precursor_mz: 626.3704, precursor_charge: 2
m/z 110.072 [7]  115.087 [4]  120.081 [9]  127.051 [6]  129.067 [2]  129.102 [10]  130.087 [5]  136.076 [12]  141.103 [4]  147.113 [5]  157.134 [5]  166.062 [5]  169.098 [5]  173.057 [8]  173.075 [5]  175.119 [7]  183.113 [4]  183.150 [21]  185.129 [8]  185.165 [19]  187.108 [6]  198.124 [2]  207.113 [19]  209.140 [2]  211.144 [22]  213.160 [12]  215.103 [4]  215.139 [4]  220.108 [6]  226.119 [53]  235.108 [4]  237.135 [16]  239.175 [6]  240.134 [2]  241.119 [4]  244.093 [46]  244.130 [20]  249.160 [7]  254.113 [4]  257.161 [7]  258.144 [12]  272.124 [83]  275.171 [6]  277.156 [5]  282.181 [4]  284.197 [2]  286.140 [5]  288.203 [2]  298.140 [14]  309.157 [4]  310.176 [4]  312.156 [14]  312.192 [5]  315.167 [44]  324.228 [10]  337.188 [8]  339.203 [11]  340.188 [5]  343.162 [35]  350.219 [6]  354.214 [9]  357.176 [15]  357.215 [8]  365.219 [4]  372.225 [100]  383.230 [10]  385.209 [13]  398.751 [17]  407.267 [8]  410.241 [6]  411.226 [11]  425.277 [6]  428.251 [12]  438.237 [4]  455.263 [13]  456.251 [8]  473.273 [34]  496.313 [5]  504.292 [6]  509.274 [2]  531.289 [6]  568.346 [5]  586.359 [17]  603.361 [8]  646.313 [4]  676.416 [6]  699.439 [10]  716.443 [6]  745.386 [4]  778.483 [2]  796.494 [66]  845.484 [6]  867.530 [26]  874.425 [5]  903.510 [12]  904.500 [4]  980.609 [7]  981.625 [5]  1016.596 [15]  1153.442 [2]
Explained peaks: 147.113 = y1, 275.171 = y2, 372.225 = y3, 473.273 = y4, 586.359 = y5, 699.439 = y6, 796.494 = y7, 398.751 = y7++, 867.530 = y8, 980.609 = y9, 173.057 = b2, 272.124 = b3, 385.209 = b4, 456.251 = b5, 129.102 = y1-H2O, 130.087 = y1-NH3, 257.161 = y2-H2O, 258.144 = y2-NH3, 354.214 = y3-H2O, 455.263 = y4-H2O, 568.346 = y5-H2O, 778.483 = y7-H2O, 254.113 = b3-H2O, 438.237 = b5-H2O, 244.130 = a3, 357.215 = a4, 428.251 = a5, 282.181 = IAP internal, 284.197 = VIA internal, 312.192 = ITP internal, 324.228 = PLI internal, 425.277 = PLIT internal
Candidate sequences:
  GDVIAPLITPQK (confidence 0.99)
Modifications: none
Chemical formula: C57H98N14O17
Precursor mass error: +2.2 ppm
Organism: Homo sapiens
Measured neutral mass: 1250.726 Da
Residues the ladder does not order: G1-D2

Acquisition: Species sampled: Homo sapiens. Spectra were acquired by HCD fragmentation.